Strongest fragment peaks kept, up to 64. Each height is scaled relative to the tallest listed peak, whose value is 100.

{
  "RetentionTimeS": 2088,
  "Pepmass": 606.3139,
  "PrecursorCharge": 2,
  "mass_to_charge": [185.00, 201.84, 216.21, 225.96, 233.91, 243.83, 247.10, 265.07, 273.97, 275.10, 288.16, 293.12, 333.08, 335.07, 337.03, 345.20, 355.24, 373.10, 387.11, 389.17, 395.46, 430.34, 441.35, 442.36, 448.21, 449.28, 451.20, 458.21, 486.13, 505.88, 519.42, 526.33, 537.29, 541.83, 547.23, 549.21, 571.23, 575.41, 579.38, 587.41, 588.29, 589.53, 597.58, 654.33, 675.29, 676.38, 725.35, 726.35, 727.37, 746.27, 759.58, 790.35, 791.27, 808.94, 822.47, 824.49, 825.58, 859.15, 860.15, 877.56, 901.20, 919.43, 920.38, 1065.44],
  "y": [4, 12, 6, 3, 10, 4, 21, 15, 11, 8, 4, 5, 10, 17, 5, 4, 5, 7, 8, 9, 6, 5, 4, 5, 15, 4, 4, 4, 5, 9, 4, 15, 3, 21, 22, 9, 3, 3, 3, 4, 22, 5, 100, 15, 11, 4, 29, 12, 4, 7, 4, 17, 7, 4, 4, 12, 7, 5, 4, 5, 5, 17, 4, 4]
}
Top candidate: EYEDKVLTSK [near certain, 99%]
Monoisotopic mass: 1210.6081 Da | Precursor mass error: +4.2 ppm | Protein match: DNA mismatch repair protein MutS (mutS, Q9S6P8) | Protein positions: 508-517
Peak labels: 597.58: prec-18(2+); 547.23: y5; 541.83: y9(2+); 335.07: y3; 919.43: y8; 790.35: y7; 448.21: y4; 265.07: a2; 675.29: y6; 233.91: y2; 333.08: b5(2+); 746.27: b6-18; 791.27: y7 isotope; 293.12: b2; 920.38: y8 isotope; 449.28: y4 isotope; 676.38: y6 isotope

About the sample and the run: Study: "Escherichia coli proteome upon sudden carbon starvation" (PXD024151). Source species: Escherichia coli. The protease used was trypsin. Mass spectrometer: LTQ Orbitrap Elite. Fragmentation method: CID. MS2 resolution: low (0.5 m/z tolerance).